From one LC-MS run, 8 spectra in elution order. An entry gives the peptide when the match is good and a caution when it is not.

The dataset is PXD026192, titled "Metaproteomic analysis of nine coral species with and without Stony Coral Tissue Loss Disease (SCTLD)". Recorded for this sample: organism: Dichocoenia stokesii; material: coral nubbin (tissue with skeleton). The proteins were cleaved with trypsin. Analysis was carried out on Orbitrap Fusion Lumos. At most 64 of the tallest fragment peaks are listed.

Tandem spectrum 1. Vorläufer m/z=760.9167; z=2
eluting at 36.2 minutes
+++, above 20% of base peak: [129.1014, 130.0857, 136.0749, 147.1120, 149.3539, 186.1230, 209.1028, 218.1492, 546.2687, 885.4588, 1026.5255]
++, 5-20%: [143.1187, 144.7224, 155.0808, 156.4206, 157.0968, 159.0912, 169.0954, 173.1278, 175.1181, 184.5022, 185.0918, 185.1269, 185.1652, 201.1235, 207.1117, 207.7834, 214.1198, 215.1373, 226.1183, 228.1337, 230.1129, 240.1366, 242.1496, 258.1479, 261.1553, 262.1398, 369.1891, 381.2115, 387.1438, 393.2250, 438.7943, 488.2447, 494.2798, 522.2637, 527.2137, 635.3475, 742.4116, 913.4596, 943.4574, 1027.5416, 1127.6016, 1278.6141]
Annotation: 147.1120 y1 +K, 218.1492 y2 +A, 381.2115 y3 +Y, 1127.6016 y10, 157.0968 b2 +GV, 393.2250 b4 +VH, 494.2798 b5 +T, 913.4596 b9, 1026.5255 b10 +L, 130.0857 y1-NH3, 201.1235 y2-NH3, 129.1014 a2, 885.4588 a9, 136.0749 imm Y
Match: GVVHTQAGYLLYAK via the M+1 peak - confident, 99%
PTMs: none
Calculated monoisotopic mass: 1518.8195 Da
Backbone bonds with an ion: 8 of 13
Stretches of unproven order: G1-V2, V3-H4, Q6-Y9

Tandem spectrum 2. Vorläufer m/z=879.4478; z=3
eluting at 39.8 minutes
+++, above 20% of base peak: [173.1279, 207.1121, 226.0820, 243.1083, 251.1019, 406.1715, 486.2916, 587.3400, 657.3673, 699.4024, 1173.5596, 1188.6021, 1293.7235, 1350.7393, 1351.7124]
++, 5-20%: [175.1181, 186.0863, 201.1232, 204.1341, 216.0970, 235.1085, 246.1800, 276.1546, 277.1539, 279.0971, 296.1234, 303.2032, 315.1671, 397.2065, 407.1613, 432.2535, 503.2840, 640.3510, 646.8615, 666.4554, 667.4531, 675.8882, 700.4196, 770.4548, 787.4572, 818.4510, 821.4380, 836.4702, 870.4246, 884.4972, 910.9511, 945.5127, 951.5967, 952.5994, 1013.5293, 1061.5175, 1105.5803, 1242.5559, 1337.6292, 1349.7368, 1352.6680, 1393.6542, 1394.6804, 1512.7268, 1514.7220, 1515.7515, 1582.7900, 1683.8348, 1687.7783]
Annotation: 204.1341 y2 +GK, 303.2032 y3 +V, 503.2840 y5 +GE(+14.02), 699.4024 y7 +PV, 836.4702 y8 +H, 1293.7235 y13, 1683.8348 y16 +C(+57.02)ET, 910.9511 y17^2+ +H, 1061.5175 y20^2+ +AMV, 201.1232 b2 +SI, 1242.5559 b11, 1687.7783 b16, 818.4510 y8-H2O, 173.1279 a2, 315.1671 internal TNV, 397.2065 internal PVGE(+14.02)
Match: SITNVAMVHC(+57.02)ETSTGVIHPVGE(+14.02)VGK - probable, 85%
PTMs: carbamidomethylation on C10 and methylation on E22
Calculated monoisotopic mass: 2635.3098 Da
Backbone bonds with an ion: 12 of 24
Stretches of unproven order: S1-I2, T3-V5, A6-V8, C10-E11, S13-V16, P19-V20, G21-E22, G24-K25

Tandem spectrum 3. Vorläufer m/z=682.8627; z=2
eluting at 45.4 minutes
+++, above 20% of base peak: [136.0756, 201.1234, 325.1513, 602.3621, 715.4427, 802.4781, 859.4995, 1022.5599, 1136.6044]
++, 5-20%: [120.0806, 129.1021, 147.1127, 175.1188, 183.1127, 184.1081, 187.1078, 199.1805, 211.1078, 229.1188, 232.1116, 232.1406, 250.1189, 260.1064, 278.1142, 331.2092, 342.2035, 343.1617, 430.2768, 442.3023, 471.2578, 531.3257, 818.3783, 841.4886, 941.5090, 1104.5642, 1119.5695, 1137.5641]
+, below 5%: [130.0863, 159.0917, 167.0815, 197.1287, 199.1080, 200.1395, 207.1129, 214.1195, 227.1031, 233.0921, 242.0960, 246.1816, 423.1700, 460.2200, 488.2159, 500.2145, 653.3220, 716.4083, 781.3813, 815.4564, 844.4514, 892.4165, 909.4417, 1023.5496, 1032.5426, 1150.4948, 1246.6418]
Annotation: no ion series assigned
Match: no confident match

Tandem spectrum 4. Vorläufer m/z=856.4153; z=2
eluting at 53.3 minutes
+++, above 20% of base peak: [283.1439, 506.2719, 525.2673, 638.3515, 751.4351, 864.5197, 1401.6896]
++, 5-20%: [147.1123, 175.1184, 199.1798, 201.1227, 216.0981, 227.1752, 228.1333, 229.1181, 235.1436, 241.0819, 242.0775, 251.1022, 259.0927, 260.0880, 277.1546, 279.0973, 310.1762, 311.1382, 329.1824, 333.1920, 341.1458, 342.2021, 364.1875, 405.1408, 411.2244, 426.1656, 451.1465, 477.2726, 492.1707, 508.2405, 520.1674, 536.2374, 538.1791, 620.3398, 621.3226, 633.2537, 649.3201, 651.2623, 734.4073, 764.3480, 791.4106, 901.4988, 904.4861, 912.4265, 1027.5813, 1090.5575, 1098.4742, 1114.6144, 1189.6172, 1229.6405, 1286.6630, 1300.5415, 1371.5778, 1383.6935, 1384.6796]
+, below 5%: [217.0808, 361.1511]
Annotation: 147.1123 y1 +K, 310.1762 y2 +Y, 411.2244 y3 +T, 525.2673 y4 +N, 638.3515 y5 +L, 751.4351 y6 +I, 864.5197 y7 +I, 1027.5813 y8 +Y, 1114.6144 y9 +S, 1229.6405 y10 +D, 1286.6630 y11 +G, 1401.6896 y12 +N(+0.98), 311.1382 b2 +FY, 426.1656 b3 +N(+0.98), 508.2405 y4-NH3, 620.3398 y5-H2O, 621.3226 y5-NH3, 734.4073 y6-NH3, 283.1439 a2, 199.1798 internal II-CO, 216.0981 internal NT, 227.1752 internal II, 228.1333 internal LN, 242.0775 internal GDS-H2O, 251.1022 internal SY, 260.0880 internal GDS, 277.1546 internal YI, 279.0973 internal YN(+0.98), 329.1824 internal LNT, 364.1875 internal SYI, 451.1465 internal YN(+0.98)GD, 477.2726 internal SYII
Match: FYN(+0.98)GDSYIILNTYK - confident, 99%
PTMs: deamidation on N3
Calculated monoisotopic mass: 1710.8141 Da
Backbone bonds with an ion: 12 of 13
Stretches of unproven order: F1-Y2

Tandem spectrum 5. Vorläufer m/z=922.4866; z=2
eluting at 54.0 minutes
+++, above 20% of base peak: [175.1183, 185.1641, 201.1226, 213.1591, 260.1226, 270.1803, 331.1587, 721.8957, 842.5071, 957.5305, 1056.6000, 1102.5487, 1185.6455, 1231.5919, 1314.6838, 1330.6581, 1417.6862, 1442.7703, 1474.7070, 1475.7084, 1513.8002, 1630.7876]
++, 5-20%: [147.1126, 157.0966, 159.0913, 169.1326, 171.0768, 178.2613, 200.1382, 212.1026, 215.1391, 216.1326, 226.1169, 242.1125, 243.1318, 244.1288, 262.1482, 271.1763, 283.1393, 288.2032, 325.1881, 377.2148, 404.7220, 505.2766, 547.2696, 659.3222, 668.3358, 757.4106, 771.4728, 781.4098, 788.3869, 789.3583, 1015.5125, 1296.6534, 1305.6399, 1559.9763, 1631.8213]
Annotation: 175.1183 y1 +R, 288.2032 y2 +L, 771.4728 y7, 842.5071 y8 +A, 957.5305 y9 +D, 1056.6000 y10 +V, 1185.6455 y11 +E, 1314.6838 y12 +E, 1442.7703 y13 +K, 721.8957 y13^2+, 271.1763 y2-NH3, 226.1169 internal GAP
Match: SSGAPKEEVDAAVAELLR via the M+2 peak - probable, 90%; or SSGPAKEEVDAAVAELLR via the M+2 peak - unlikely, 10%
Two adjacent residues could be the other way round.
PTMs: none
Calculated monoisotopic mass: 1840.9531 Da
Backbone bonds with an ion: 9 of 17
Stretches of unproven order: S1-P5, A12-L16

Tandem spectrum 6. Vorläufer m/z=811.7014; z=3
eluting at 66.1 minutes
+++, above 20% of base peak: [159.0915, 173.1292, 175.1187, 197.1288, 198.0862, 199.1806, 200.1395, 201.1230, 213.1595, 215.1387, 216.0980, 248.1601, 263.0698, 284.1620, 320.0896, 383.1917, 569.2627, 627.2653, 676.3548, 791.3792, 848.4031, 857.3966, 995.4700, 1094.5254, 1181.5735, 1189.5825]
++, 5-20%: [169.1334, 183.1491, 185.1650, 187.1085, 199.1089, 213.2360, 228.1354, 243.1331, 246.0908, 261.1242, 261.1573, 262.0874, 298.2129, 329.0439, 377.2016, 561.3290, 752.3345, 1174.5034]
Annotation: 248.1601 y2 +TK, 377.2016 y3 +E, 561.3290 y5 +AL, 676.3548 y6 +D, 791.3792 y7 +D, 848.4031 y8 +G, 995.4700 y9 +F, 1094.5254 y10 +V, 216.0980 b2 +NT, 198.0862 b2-H2O, 857.3966 b8-H2O, 246.0908 internal GGM, 262.0874 internal M(+15.99)GG
Match: NTLQDMATAM(+15.99)GGMVFGDDALETK via the M+1 peak - unlikely, 35%; or NTLQDM(+15.99)ATAMGGMVFGDDALETK via the M+1 peak - unlikely, 30%; or NTLQDMATAMGGM(+15.99)VFGDDALETK via the M+1 peak - unlikely, 25%
Positional isomers that this scan does not fully resolve.

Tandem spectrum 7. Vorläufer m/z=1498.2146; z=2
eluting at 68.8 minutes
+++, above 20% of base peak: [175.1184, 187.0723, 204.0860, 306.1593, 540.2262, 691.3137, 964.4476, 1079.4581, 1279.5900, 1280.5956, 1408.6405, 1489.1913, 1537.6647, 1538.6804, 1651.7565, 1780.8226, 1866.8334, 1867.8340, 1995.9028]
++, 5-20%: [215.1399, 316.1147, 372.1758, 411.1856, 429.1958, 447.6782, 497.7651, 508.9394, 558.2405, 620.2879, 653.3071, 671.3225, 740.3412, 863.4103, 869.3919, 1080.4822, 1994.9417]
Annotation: 175.1184 y1 +R, 306.1593 y2 +M, 620.2879 y5 +AQD, 691.3137 y6 +A, 863.4103 y8 +TA, 964.4476 y9 +T, 1079.4581 y10 +D, 1279.5900 y12 +SI, 1408.6405 y13 +E, 1537.6647 y14 +E, 1866.8334 y17 +SEL, 1994.9417 y18 +K, 429.1958 b4, 558.2405 b5 +E, 671.3225 b6 +L, 411.1856 b4-H2O, 540.2262 b5-H2O, 653.3071 b6-H2O, 869.3919 b8-H2O, 215.1399 a2, 1489.1913 p-NH3^2+, 187.0723 internal GE, 316.1147 internal GEE, 372.1758 internal EEL, 1280.5956 y12 M+1, 1538.6804 y14 M+1, 1867.8340 y17 M+1
Match: ELGEELESLKSELEESIDTTAAAQDMR via the M+1 peak - confident, 99%
PTMs: none
Calculated monoisotopic mass: 2993.4023 Da
Backbone bonds with an ion: 15 of 26
Stretches of unproven order: E1-E4, E7-L9, S11-L13, S16-I17, T20-A21, A23-D25

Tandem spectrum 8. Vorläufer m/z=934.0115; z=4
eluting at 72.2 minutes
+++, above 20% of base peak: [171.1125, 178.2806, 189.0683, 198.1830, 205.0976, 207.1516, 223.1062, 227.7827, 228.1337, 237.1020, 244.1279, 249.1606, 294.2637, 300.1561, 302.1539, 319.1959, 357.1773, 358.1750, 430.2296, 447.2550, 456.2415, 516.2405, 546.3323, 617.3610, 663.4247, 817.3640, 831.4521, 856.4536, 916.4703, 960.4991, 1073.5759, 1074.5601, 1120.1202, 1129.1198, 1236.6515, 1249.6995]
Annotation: 546.3323 y5, 617.3610 y6 +A, 831.4521 y8 +DV, 960.4991 y9 +E, 1073.5759 y10 +L, 1236.6515 y11 +Y, 189.0683 b2 +MG, 302.1539 b3 +L, 516.2405 b5 +VD, 856.4536 b8 +QLV, 1120.1202 b22-NH3^2+, 171.1125 internal GL, 357.1773 internal DQL, 456.2415 internal LVDQ
Match: MGLVDQLVKPLGPGLKPPAENTLQYLEDVAIQSAK - probable, 90%
PTMs: none
Calculated monoisotopic mass: 3732.0172 Da
Backbone bonds with an ion: 10 of 34
Stretches of unproven order: M1-G2, V4-D5, Q6-V8, K9-Q24, D28-V29, I31-K35